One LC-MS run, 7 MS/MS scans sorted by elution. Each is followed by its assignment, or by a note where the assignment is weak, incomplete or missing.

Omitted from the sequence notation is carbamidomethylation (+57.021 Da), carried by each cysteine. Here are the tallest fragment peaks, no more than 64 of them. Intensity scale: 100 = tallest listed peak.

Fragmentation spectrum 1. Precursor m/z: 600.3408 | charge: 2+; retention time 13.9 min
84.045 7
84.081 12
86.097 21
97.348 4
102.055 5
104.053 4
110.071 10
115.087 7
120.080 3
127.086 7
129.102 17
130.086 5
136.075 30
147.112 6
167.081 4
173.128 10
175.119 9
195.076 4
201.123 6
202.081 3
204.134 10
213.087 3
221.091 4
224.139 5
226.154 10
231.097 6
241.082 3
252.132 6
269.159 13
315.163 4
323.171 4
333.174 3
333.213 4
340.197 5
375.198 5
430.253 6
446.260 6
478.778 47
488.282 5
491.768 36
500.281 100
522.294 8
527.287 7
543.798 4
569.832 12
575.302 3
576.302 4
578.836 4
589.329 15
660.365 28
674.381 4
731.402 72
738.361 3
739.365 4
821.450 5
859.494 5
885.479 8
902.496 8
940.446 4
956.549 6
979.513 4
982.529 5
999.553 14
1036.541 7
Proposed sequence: LSPK[Carbamyl]AATLAER
Est. probability: 70%
Alternative assignments: none close
Neutral mass: 1198.667 Da
Ions assigned:
imm(E-H2O) 84.045
imm(L/I) 86.097
imm(E) 102.055
a2 173.128
y1 175.119
b2 201.123
int(PK[Carbamyl]) 269.159
int(PK[Carbamyl]A) 340.197
y3 375.198
y4 488.282
y9-NH3(2+) 491.768
y9(2+) 500.281
y10(2+) 543.798
y5 589.329
y6 660.365
y7 731.402
y8-NH3 885.479
y8 902.496
y9-NH3 982.529
y9 999.553

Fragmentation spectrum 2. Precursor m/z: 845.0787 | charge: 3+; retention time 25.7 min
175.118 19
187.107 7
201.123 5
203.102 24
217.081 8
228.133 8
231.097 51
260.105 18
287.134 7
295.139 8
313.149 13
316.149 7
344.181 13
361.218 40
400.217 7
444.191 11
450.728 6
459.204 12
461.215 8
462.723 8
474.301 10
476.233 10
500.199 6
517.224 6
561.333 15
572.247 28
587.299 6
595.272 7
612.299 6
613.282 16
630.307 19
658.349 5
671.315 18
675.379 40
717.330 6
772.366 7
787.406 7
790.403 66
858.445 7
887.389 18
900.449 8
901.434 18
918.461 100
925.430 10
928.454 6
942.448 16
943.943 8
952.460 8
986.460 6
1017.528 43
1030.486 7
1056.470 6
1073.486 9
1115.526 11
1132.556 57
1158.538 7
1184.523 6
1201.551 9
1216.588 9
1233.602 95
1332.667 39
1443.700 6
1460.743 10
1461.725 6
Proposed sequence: TEIDK[Carbamyl]PSQMQVTDVQDNSISVR
Est. probability: 90%
Alternative assignments: none close
Precursor mass error: +0.7 ppm; Neutral mass: 2532.214 Da; Residues whose order the peaks leave open: P6-Q8, S20-V21
Ions assigned:
y1 175.118
int(SV) 187.107
int(VT) 201.123
a2 203.102
int(TD) 217.081
int(QV) 228.133
b2 231.097
int(QM) 260.105
int(DK[Carbamyl]) 287.134
int(PSQ-H2O) 295.139
int(PSQ) 313.149
int(VTD) 316.149
b3 344.181
y3 361.218
int(IDK[Carbamyl]) 400.217
int(PSQM) 444.191
y8-H2O(2+) 450.728
b4 459.204
b8-H2O(2+) 462.723
y4 474.301
y5 561.333
int(PSQMQ) 572.247
b5-H2O 612.299
b5-NH3 613.282
b5 630.307
y6-NH3 658.349
int(PSQMQV) 671.315
y6 675.379
y7 790.403
y8-H2O 900.449
y8-NH3 901.434
y8 918.461
b8-NH3 925.430
b8 942.448
y17-NH3(2+) 943.943
y17(2+) 952.460
y9 1017.528
b9-NH3 1056.470
b9 1073.486
y10-NH3 1115.526
y10 1132.556
b10-NH3 1184.523
b10 1201.551
y21(2+) 1216.588
y11 1233.602
y12 1332.667
y13-NH3 1443.700

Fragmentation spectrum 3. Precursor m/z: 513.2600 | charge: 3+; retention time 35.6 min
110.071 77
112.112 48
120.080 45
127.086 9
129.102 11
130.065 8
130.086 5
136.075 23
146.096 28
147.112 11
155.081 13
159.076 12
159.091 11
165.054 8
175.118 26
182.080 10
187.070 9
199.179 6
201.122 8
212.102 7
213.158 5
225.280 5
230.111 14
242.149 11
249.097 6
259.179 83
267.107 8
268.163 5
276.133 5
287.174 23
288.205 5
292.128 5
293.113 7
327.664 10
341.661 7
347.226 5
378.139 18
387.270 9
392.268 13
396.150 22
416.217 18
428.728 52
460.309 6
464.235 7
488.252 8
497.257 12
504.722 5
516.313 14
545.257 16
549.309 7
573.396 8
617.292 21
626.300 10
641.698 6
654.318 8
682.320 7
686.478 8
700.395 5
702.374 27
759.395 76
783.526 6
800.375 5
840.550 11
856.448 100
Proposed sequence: [Delta:H(2)C(2)]-FLEEHPGGEEVLR
Est. probability: 80%
Alternative assignments: none close
Neutral mass: 1536.758 Da
Ions assigned:
imm(H) 110.071
imm(F) 120.080
int(PG-CO) 127.086
a1 146.096
int(PG) 155.081
int(GE-CO) 159.076
y1 175.118
int(GE) 187.070
int(PGG) 212.102
int(VL) 213.158
int(EH-H2O) 249.097
a2 259.179
int(EH) 267.107
b2 287.174
y2 288.205
b5(2+) 341.661
int(EEH-H2O) 378.139
y3 387.270
int(EEH) 396.150
b3 416.217
y8(2+) 428.728
y9-H2O(2+) 488.252
y9(2+) 497.257
y4 516.313
b4 545.257
y11-H2O(2+) 617.292
y11(2+) 626.300
a5 654.318
b5 682.320
y6 702.374
y7 759.395
y8 856.448

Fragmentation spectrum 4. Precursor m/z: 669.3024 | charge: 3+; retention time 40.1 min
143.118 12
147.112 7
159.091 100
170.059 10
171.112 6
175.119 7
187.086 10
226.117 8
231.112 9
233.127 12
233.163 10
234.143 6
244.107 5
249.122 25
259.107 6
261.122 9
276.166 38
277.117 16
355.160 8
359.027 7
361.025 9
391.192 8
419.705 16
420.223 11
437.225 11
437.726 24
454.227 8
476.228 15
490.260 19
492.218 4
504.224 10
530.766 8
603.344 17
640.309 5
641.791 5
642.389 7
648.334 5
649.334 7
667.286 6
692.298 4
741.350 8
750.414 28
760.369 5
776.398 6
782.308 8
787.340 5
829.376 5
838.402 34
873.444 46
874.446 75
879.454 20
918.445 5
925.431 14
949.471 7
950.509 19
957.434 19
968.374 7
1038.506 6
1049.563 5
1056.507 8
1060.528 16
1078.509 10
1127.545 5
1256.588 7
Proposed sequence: [Delta:H(2)C(2)]-FSGWYDADLSPAGHEEAK
Est. probability: 85%
Alternative assignments: none close
Precursor mass error: -0.0 ppm; Neutral mass: 2004.885 Da; Residues whose order the peaks leave open: F1-S2, G3-W4, A7-D8, A12-H14, E15-A17
Ions assigned:
y1 147.112
imm(W) 159.091
int(PAG) 226.117
a2 233.127
b2 261.122
y8(2+) 419.705
y4 476.228
int(PAGHE) 492.218
b4 504.224
b5 667.286
y7 741.350
b6 782.308
y8 838.402
y9 925.431
b8 968.374
y10 1038.506

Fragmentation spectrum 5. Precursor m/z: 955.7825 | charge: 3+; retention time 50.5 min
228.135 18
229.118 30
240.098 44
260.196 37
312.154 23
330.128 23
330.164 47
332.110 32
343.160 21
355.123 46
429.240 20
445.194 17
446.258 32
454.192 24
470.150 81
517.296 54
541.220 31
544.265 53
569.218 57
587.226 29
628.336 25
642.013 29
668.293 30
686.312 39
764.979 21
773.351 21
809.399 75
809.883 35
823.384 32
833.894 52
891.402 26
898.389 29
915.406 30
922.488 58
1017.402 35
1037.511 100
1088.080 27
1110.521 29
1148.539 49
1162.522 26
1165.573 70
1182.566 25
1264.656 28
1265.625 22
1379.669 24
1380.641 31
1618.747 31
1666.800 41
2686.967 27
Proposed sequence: EQDDVVSEDLVQQDVQDLYEAGELK isolated at M+1
Est. probability: 98%
Alternative assignments: none close
Neutral mass: 2864.326 Da (M+1 peak); Residues whose order the peaks leave open: E1-V5, V6-D9, L10-Q13, Y19-E20, G22-E23, L24-K25
Ions assigned:
int(VQ) 228.135
int(DL) 229.118
b2-H2O 240.098
y2 260.196
int(DDV) 330.128
int(SED) 332.110
int(QDV) 343.160
b3-H2O 355.123
y4-NH3 429.240
int(SEDL) 445.194
y4 446.258
b4-H2O 470.150
y5 517.296
b5-H2O 569.218
b5 587.226
y6-H2O 628.336
b6-H2O 668.293
y7 809.399
y14-NH3(2+) 809.883
y8 922.488
b9 1017.402
y9 1037.511
y10-NH3 1148.539
y10 1165.573
y11 1264.656
y12 1379.669
y14-NH3 1618.747

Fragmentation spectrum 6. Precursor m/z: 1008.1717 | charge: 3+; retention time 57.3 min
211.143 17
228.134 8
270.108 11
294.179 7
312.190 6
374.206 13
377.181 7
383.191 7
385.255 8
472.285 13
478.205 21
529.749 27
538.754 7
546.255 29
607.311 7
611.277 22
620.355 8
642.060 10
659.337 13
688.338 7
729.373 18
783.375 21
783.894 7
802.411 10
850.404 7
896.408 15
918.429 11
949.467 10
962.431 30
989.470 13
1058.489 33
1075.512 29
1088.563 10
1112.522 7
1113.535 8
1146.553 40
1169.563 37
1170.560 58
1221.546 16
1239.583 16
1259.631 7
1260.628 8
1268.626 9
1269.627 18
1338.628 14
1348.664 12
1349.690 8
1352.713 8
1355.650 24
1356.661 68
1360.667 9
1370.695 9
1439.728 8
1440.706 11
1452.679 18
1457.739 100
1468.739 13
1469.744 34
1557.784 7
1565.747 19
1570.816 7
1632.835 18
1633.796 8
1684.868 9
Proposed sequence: [Delta:H(2)C(2)]-ADHQPLTEASYVNLPTIALCNTDSPLR
Est. probability: 60%
Alternative assignments: none close
Neutral mass: 3021.493 Da
Ions assigned:
int(PL) 211.143
y4-NH3(2+) 228.134
int(PLT-H2O) 294.179
int(PLT) 312.190
int(YVN) 377.181
y3 385.255
y4 472.285
b4 478.205
b10-H2O(2+) 529.749
b10(2+) 538.754
b11-H2O(2+) 611.277
b6 688.338
y13(2+) 729.373
b14(2+) 783.375
y7 802.411
b8 918.429
y8 962.431
b9 989.470
b10-H2O 1058.489
y9 1075.512
y10 1146.553
b11-H2O 1221.546
b11 1239.583
y11 1259.631
y11+i 1260.628
b12 1338.628
y12 1360.667
y13-H2O 1439.728
y13-NH3 1440.706
b13 1452.679
y13 1457.739
b14 1565.747
y14 1570.816
y15 1684.868

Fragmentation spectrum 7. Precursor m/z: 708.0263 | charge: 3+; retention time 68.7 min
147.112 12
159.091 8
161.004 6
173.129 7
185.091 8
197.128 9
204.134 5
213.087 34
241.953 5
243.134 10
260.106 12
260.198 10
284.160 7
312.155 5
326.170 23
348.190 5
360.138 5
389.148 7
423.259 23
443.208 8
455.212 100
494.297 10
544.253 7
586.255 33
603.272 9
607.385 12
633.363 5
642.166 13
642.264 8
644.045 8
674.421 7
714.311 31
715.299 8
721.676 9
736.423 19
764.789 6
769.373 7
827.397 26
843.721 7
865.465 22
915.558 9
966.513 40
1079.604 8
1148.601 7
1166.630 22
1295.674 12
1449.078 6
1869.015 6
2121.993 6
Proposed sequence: [Delta:H(2)C(2)]-ADLEMQIESLTEELAYLK
Est. probability: 90%
Alternative assignments: none close
Precursor mass error: +0.9 ppm; Neutral mass: 2121.057 Da; Residues whose order the peaks leave open: A1-D2
Ions assigned:
y1 147.112
a2 185.091
b2 213.087
int(LE) 243.134
int(MQ) 260.106
y2 260.198
b3 326.170
int(LAY) 348.190
int(TEE) 360.138
int(EMQ) 389.148
y3 423.259
b4 455.212
y4 494.297
b5 586.255
y5 607.385
b6 714.311
y6 736.423
b7 827.397
y7 865.465
y8 966.513
y9 1079.604
y10 1166.630
y11 1295.674

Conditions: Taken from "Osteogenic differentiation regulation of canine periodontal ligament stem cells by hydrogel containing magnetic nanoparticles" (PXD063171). Sampled organism(s): Canis lupus lupus. The study tests whether an injectable silk fibroin hydrogel containing magnetic nanohydroxyapatite and/or osteogenic growth peptide promotes osteogenic differentiation of canine periodontal ligament stem cells. Proteomics of cells cultured with the different hydrogel formulations was used to identify the signalling pathways involved. Conditions of this sample: material: periodontal ligament stem cells. Protease: trypsin. For these measurements the instrument was Q Exactive.